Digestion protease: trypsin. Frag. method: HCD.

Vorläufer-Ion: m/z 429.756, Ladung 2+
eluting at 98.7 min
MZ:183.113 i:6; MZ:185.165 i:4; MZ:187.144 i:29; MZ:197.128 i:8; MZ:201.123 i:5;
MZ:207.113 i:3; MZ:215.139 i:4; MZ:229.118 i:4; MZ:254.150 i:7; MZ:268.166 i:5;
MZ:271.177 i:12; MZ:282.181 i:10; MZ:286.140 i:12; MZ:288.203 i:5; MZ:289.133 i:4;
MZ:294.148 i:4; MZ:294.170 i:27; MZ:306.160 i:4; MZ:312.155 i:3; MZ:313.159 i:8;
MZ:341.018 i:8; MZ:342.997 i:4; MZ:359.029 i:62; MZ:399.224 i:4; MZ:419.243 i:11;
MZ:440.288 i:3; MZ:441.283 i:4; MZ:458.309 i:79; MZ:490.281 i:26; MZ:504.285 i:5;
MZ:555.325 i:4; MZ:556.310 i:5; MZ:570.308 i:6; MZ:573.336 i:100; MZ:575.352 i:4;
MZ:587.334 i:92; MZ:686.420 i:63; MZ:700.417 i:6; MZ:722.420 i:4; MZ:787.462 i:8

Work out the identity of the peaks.
* 288.20 = y_2 +LR
* 458.31 = y_4 +GL
* 573.34 = y_5 +D
* 686.42 = y_6 +I
* 787.46 = y_7 +T
* 271.18 = y_2-NH3
* 441.28 = y_4-NH3
* 555.33 = y_5-H2O
* 556.31 = y_5-NH3
* 268.17 = b_3-H2O
* 187.14 = int TI-CO
* 197.13 = int TI-H2O
* 201.12 = int ID-CO
* 215.14 = int TI
* 229.12 = int ID
* 286.14 = int IDG
* 399.22 = int IDGL

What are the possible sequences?
ATIDGLLR
Reliability: 0.99
Apparently also in the isolation window: ASLPALMR, 2+, precursor 429.75. Ions: y_2 306.16, y_3 419.24, y_4 490.28, y_5 587.33, y_6 700.42